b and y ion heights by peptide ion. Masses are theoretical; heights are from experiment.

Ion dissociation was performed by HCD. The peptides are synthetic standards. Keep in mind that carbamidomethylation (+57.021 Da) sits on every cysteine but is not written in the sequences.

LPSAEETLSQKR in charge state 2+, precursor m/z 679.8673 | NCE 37
175.119 940 y1
211.144 188 b2
298.176 101 b3
518.305 304 y4
574.799 165 y10 2+
623.325 473 y11 2+
631.389 241 y5
732.436 500 y6
861.479 438 y7
928.462 85 b9
990.521 414 y8
1061.559 465 y9
1148.591 999 y10
1245.643 235 y11

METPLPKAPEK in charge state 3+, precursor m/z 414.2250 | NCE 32
147.113 215 y1
261.090 149 b2
276.155 32 y2
335.200 179 y6 2+
362.138 43 b3
373.208 434 y3
391.742 55 y7 2+
440.269 227 y8 2+
444.245 248 y4
459.191 13 b4
490.792 115 y9 2+
555.314 21 y10 2+
572.340 90 y5
669.393 999 y6
782.477 89 y7
879.530 171 y8

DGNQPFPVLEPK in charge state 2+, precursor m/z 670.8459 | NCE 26
147.113 38 y1
173.056 50 b2
244.166 235 y2
287.099 181 b3
341.710 16 y6 2+
373.208 71 y3
415.157 264 b4
463.771 33 y8 2+
486.292 63 y4
512.210 19 b5
527.800 23 y9 2+
584.822 6 y10 2+
585.361 17 y5
613.332 6 y11 2+
659.278 30 b6
682.413 267 y6
829.482 81 y7
855.400 15 b8
926.535 999 y8
968.484 15 b9
1054.593 17 y9
1097.526 23 b10